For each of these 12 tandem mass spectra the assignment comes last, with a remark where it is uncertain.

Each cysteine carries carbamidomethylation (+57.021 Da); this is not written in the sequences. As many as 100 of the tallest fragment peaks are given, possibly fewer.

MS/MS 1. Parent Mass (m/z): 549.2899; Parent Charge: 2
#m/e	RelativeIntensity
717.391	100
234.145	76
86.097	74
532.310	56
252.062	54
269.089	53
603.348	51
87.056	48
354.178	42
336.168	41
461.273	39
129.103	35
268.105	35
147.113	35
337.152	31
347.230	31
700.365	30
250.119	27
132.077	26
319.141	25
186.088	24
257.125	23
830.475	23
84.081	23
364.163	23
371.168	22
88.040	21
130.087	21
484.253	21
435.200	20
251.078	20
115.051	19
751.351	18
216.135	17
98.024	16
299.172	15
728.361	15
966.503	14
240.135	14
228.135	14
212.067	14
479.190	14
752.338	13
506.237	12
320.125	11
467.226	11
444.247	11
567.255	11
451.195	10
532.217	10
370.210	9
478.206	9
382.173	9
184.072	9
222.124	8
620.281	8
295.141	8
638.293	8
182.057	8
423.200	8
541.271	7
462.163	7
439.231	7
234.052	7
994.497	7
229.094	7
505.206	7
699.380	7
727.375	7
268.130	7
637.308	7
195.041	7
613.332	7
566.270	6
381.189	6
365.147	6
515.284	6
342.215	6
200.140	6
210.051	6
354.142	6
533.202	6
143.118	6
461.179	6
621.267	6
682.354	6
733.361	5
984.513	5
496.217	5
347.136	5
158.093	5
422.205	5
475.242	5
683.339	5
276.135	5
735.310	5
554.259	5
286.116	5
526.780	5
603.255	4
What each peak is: y(1) +K = 147.113, y(2) +S = 234.145, y(3) +L = 347.230, y(4) +N = 461.273, y(5) +A = 532.310, y(1)-H2O = 129.103, y(1)-NH3 = 130.087, y(2)-H2O = 216.135, y(4)-NH3 = 444.247, y(5)-NH3 = 515.284, internal-ANL = 299.172, imm K-NH3 = 84.081, imm L/I = 86.097, imm N = 87.056
Candidate peptides:
1. LVVS[Phospho]SANLSK (95%)
Precursor neutral mass: 1096.565 Da

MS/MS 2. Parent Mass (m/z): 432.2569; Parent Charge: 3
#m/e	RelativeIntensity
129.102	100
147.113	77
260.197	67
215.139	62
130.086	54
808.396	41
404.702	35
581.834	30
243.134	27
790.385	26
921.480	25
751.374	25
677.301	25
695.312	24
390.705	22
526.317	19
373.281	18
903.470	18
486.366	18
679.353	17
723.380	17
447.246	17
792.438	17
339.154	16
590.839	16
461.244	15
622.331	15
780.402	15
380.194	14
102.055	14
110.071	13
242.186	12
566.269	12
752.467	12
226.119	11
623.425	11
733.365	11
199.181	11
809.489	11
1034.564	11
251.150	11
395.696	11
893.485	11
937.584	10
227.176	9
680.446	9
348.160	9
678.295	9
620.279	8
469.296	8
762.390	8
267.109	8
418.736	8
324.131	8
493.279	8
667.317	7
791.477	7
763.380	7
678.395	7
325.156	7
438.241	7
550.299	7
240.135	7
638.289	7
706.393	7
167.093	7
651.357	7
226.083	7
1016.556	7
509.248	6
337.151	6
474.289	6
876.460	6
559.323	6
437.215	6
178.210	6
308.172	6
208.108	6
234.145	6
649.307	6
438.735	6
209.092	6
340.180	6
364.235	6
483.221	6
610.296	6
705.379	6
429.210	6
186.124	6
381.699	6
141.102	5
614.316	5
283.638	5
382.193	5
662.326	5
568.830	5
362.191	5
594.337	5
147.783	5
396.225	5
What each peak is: y(1) +K = 147.113, y(2) +I = 260.197, y(3) +I = 373.281, b(2) +KL = 242.186, b(5) +T[Phospho]KQ = 679.353, b(5)++ = 340.180, b(6) +L = 792.438, b(7) +E = 921.480, b(7)++ = 461.244, b(8) +I = 1034.564, y(1)-H2O = 129.102, y(1)-NH3 = 130.086, b(5)-NH3 = 662.326, b(7)-H2O = 903.470, b(8)-H2O = 1016.556, a(5) = 651.357, a(7) = 893.485, internal-LEII = 469.296, imm E = 102.055
Candidate peptides:
1. KLT[Phospho]KQLEIIK via the M+1 peak (99%)
Precursor neutral mass: 1293.749 Da (M+1 peak)

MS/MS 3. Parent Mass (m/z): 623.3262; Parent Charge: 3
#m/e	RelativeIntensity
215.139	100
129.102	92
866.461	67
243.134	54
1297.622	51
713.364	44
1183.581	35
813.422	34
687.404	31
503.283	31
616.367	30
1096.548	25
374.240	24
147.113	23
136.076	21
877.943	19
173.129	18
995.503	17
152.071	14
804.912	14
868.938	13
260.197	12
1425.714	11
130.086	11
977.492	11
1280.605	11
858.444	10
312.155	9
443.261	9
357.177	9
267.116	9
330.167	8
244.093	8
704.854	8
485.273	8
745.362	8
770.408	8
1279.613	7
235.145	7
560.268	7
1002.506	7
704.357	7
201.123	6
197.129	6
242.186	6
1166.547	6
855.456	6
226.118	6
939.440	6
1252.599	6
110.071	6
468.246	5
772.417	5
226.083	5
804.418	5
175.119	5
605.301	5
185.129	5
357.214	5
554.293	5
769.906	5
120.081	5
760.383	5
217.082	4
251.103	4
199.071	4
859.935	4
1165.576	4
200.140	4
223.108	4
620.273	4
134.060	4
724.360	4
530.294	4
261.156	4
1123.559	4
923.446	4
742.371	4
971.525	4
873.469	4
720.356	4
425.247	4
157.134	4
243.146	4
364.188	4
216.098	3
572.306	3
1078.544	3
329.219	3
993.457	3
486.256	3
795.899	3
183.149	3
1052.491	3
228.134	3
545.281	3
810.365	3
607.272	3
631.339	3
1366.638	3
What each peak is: nothing assigned
Candidate peptides: no reliable match
Precursor neutral mass: 1866.957 Da

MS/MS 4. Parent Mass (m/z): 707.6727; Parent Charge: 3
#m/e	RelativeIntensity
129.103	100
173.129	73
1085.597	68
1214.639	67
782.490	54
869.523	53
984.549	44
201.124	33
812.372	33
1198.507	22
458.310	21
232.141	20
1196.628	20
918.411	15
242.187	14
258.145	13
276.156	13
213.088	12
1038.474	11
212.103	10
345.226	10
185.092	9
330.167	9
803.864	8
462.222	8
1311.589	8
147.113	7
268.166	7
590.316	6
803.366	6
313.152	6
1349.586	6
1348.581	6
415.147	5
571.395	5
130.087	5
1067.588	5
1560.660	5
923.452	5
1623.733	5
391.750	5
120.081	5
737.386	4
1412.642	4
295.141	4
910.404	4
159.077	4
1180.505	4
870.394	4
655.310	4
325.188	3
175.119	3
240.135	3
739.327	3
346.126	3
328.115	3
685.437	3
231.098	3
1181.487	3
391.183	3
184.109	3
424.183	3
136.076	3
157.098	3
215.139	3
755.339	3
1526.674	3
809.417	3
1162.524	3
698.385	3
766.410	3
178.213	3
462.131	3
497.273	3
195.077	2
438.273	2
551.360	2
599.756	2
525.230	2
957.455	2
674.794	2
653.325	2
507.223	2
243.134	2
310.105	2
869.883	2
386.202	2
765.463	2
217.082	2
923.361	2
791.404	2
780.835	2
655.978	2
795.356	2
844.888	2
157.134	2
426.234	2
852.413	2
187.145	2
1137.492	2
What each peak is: nothing assigned
Candidate peptides: unassigned
Precursor neutral mass: 2119.996 Da

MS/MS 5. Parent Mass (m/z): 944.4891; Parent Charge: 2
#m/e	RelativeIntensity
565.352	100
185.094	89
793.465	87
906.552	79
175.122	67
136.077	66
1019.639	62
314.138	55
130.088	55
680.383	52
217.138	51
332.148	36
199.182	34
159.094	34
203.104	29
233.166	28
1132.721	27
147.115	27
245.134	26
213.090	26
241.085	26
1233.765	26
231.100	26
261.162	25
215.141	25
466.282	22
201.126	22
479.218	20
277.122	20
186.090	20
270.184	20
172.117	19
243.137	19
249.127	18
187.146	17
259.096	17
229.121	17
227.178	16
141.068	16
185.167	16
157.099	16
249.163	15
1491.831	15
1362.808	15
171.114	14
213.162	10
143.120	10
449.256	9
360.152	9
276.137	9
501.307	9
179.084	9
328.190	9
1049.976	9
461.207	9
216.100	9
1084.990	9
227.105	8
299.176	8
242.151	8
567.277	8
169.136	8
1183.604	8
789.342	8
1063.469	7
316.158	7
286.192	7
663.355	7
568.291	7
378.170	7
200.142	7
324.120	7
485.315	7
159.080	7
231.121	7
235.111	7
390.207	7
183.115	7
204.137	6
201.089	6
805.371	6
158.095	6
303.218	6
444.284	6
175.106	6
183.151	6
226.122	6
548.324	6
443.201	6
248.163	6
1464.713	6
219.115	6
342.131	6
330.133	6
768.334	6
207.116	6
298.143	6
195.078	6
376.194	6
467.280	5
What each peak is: y(1) +R = 175.122, y(2) +K = 303.218, y(3) +Y = 466.282, y(4) +V = 565.352, y(5) +D = 680.383, y(6) +L = 793.465, y(7) +I = 906.552, y(8) +L = 1019.639, y(9) +L = 1132.721, b(2) +EA = 201.089, y(1)-NH3 = 158.095, y(2)-NH3 = 286.192, y(3)-NH3 = 449.256, y(4)-NH3 = 548.324, y(5)-NH3 = 663.355, internal-LDV = 328.190, internal-DVY = 378.170, imm Y = 136.077, y(3) isotope = 467.280
Candidate peptides:
1. EALEET[Phospho]LLILDVYKR via the M+3 peak (99%)
Precursor neutral mass: 1886.964 Da (M+3 peak)

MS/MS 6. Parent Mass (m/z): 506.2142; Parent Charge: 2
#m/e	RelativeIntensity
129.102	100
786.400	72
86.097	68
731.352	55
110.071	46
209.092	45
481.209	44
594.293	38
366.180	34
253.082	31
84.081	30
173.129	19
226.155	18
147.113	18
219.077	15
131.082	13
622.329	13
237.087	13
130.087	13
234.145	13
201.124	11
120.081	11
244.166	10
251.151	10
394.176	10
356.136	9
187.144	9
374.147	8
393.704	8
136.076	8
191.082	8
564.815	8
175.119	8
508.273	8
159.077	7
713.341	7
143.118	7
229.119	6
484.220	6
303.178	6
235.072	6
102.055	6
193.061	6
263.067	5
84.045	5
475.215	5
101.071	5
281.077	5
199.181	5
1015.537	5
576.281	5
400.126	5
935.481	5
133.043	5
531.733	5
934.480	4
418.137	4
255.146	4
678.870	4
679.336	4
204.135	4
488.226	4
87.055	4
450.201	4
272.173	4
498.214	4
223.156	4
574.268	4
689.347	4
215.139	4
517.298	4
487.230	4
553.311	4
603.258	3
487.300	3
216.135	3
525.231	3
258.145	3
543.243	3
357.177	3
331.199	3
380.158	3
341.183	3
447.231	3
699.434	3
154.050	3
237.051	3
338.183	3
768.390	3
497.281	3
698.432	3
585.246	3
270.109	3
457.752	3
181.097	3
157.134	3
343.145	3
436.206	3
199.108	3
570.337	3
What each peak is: y(1) +R = 175.119, y(5) = 731.352, y(5)++ = 366.180, b(3) +S[Phospho]LI = 394.176, b(4) +S = 481.209, b(5) +L = 594.293, y(5)-H2O = 713.341, y(5)-H2O++ = 357.177, b(5)-H2O = 576.281, imm L/I = 86.097, imm Y = 136.076
Candidate peptides:
1. S[Phospho]LISLY[Phospho]R (90%)
2. S[Phospho]LIS[Phospho]LYR (10%)
Same sequence; the site is what is uncertain.
Precursor neutral mass: 1010.414 Da

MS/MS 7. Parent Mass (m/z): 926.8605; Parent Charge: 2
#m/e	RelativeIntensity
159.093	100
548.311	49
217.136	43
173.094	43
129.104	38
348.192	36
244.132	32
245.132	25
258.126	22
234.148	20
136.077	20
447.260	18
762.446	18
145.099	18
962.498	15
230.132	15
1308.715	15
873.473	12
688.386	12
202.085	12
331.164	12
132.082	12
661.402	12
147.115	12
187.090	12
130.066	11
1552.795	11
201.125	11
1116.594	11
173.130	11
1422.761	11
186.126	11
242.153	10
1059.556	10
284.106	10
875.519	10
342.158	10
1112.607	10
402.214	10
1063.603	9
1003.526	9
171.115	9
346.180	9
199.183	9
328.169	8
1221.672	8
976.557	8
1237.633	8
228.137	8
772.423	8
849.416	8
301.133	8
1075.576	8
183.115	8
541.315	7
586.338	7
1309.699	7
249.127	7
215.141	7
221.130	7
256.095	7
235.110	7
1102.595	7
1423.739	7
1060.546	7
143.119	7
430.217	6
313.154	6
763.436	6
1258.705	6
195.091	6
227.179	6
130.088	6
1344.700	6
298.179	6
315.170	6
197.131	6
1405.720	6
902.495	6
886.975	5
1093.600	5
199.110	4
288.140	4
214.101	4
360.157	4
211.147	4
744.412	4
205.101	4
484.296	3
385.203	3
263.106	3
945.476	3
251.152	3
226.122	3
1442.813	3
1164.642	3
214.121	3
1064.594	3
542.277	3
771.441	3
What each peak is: nothing assigned
Candidate peptides: unknown
Precursor neutral mass: 1851.706 Da

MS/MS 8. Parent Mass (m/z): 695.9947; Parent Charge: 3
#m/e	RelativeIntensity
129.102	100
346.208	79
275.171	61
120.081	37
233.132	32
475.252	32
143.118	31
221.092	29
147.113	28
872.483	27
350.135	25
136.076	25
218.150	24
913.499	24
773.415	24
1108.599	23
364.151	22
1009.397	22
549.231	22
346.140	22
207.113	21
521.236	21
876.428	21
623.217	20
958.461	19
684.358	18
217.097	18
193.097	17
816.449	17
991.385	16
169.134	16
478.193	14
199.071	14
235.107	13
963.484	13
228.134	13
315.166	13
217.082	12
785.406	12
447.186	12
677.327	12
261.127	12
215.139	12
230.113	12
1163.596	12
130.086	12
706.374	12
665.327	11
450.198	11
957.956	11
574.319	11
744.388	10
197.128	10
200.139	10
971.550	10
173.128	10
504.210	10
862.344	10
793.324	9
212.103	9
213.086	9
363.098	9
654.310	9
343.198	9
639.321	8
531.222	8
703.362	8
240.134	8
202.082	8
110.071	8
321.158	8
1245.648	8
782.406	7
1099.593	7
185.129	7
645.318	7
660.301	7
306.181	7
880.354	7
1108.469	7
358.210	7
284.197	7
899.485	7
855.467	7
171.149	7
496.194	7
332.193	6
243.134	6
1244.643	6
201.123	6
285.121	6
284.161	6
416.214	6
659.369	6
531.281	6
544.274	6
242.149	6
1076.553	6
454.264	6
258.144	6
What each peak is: nothing assigned
Candidate peptides: no reliable match
Precursor neutral mass: 2084.962 Da

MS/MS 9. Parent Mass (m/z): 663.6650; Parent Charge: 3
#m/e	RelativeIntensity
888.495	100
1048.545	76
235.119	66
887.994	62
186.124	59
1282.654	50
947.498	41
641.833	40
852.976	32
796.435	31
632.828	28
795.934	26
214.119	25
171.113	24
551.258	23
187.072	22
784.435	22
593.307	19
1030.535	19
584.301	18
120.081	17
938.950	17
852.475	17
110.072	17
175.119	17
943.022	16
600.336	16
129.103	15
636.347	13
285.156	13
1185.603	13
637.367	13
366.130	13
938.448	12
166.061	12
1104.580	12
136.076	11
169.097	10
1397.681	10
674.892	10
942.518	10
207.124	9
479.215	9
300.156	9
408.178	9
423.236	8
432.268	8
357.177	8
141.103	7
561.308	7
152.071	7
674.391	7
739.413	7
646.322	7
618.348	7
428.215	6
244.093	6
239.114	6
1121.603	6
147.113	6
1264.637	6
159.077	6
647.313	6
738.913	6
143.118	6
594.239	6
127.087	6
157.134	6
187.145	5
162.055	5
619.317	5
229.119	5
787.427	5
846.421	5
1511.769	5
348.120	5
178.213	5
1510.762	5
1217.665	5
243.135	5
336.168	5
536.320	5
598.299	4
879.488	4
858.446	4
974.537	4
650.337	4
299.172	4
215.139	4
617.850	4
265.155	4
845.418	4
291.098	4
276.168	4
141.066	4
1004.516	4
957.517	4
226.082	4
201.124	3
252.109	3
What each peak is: nothing assigned
Candidate peptides: none found
Precursor neutral mass: 1987.973 Da

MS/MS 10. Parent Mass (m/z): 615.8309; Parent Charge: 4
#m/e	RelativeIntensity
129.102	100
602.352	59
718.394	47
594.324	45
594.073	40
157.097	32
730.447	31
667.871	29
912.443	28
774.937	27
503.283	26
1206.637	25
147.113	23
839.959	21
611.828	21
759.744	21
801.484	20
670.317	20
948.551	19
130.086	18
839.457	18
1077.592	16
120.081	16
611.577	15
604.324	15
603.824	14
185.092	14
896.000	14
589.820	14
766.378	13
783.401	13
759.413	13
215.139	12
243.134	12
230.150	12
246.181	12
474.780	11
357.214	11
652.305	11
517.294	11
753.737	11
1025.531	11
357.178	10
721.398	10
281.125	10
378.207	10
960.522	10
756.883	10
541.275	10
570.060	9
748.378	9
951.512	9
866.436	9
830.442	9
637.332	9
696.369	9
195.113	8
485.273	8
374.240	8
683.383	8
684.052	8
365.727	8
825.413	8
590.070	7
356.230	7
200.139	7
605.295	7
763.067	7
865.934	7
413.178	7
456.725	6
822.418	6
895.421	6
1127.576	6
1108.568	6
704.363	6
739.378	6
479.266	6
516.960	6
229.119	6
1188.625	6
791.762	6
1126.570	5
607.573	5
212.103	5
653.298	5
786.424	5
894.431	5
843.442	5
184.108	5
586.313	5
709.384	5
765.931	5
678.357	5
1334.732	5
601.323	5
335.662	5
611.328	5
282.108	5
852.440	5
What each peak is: nothing assigned
Candidate peptides: not identified
Precursor neutral mass: 2459.294 Da

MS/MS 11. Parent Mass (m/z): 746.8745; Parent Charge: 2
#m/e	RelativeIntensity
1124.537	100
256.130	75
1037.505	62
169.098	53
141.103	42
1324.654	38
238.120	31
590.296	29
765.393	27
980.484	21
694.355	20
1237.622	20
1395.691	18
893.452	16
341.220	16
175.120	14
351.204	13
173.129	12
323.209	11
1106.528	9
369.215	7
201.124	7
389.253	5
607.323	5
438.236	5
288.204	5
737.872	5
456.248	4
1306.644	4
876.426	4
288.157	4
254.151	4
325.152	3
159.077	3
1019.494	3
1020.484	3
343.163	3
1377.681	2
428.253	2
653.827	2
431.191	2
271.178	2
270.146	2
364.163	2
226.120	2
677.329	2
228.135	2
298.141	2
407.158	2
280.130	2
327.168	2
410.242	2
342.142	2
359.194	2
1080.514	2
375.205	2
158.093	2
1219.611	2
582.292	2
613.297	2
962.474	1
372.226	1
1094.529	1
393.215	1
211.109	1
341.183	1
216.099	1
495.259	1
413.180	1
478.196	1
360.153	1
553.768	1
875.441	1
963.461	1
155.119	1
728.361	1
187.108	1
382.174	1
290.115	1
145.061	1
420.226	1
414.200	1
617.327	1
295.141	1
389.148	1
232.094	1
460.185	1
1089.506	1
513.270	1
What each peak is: nothing assigned
Candidate peptides: none found
Precursor neutral mass: 1491.734 Da

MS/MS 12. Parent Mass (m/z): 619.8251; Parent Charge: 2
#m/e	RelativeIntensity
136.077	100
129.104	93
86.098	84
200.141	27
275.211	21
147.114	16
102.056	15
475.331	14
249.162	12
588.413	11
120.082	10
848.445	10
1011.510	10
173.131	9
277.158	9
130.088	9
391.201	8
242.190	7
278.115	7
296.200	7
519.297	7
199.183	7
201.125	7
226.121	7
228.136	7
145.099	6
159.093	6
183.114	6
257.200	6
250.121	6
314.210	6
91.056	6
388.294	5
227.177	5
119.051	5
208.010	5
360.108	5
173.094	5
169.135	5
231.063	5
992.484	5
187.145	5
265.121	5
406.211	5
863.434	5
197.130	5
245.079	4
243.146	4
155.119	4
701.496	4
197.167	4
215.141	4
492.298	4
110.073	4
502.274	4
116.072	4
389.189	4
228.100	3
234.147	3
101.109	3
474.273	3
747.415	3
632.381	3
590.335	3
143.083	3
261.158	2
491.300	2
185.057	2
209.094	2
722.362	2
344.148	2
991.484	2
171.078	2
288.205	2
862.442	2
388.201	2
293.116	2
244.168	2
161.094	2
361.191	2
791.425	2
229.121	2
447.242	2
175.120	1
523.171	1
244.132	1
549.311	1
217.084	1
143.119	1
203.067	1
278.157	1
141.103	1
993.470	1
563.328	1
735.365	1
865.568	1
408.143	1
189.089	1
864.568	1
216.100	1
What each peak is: nothing assigned
Candidate peptides: none found
Precursor neutral mass: 1237.636 Da

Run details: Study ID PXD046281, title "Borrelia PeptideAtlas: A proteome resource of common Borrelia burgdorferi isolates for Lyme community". The specimen is from Borreliella burgdorferi. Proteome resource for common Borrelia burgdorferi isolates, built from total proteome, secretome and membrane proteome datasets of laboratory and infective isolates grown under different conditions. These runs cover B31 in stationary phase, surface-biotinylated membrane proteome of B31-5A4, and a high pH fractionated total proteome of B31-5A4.